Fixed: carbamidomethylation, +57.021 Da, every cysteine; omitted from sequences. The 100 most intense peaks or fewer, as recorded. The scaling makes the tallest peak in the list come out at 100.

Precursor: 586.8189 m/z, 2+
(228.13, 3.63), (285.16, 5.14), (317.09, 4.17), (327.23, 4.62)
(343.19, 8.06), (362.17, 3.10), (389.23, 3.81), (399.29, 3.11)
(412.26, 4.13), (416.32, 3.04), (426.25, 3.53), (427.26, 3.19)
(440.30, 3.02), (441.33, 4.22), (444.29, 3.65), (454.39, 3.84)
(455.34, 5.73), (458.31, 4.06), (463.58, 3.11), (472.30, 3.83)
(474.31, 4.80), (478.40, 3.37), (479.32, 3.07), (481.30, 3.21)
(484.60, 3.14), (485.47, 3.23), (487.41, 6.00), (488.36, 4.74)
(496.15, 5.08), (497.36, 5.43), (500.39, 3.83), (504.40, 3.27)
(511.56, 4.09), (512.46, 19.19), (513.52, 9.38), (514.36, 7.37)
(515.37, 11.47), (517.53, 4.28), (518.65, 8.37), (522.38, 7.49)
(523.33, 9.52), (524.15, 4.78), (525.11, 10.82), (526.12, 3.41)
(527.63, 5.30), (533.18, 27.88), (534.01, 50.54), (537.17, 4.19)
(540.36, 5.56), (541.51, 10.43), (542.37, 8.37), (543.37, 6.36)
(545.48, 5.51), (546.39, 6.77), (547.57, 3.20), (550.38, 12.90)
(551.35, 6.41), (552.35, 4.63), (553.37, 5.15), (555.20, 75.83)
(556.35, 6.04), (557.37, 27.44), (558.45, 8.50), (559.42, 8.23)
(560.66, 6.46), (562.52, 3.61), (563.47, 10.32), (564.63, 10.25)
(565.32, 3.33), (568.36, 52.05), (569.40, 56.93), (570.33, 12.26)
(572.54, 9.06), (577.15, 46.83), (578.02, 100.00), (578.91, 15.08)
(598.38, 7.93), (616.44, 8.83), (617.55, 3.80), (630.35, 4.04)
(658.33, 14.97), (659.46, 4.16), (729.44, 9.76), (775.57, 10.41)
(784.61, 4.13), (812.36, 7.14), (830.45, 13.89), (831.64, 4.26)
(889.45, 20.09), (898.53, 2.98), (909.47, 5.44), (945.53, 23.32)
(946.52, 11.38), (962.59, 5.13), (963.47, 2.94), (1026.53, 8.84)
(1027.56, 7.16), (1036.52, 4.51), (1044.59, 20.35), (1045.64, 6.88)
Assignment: KVDTATPANQK [confident, 99%]
Modifications: none
Calculated mass: 1171.6197 Da
Backbone bonds with an ion: 9 of 10
Observed mass: 1171.623 Da
Residues whose order the peaks leave open: P7-A8
Fragment assignments: 578.02: precursor-H2O++ | 557.37: y5 | 945.53: y9 | 1044.59: y10 | 658.33: y6 | 830.45: y8 | 515.37: b5 | 946.52: y9 M+1 | 729.44: y7 | 1026.53: b10 | 616.44: b6 | 558.45: y5 M+1 | 343.19: b3 | 598.38: b6-H2O | 1045.64: y10 M+1 | 540.36: y5-NH3 | 497.36: b5-H2O | 831.64: y8 M+1 | 659.46: y6 M+1 | 784.61: b8 | 389.23: y3 | 617.55: b6 M+1 | 444.29: b4 | 228.13: b2 | 426.25: b4-H2O | 416.32: a4 | 898.53: b9

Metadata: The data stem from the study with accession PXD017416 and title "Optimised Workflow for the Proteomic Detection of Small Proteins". This one is from Bacillus subtilis subsp. subtilis str. 168. Conditions of this sample: strain: 168 trp+; material: cells (intracellular proteins); extract: Lys-C digest; method: LTQ Orbitrap Elite, CID. The technique used to fragment the peptides was CID. MS2 resolution: low (0.5 m/z tolerance).